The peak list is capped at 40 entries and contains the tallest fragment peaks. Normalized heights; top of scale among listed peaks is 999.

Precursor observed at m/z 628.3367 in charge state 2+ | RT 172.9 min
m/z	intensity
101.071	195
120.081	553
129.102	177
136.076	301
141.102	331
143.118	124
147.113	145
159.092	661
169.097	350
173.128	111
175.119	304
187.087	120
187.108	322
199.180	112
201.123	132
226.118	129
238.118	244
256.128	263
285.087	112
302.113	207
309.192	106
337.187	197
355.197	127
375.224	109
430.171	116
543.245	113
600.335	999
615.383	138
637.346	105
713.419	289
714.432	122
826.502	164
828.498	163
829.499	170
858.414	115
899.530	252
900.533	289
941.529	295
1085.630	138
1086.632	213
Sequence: GAWDLIPQVEK - firm
PTMs: none
Formula: C58H90N14O17
Matched intensity: 35%
Bonds covered: 6 of 10
Order not fixed by the main ion series: G1-W3, P7-Q8, V9-E10
Fragment annotation: 600.335: y5 | 159.092: immonium W | 941.529: y8 | 713.419: y6 | 101.071: a2 | 129.102: y1-H2O | 826.502: y7 | 147.113: y1 | 430.171: b4 | 375.224: y3

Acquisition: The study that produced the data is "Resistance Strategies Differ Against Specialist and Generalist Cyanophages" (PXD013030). Recorded for this sample: organism: Synechococcus; treatment: uninfected. Enzymatic digestion was performed using trypsin. Instrument used: Q Exactive. Fragmentation used: HCD.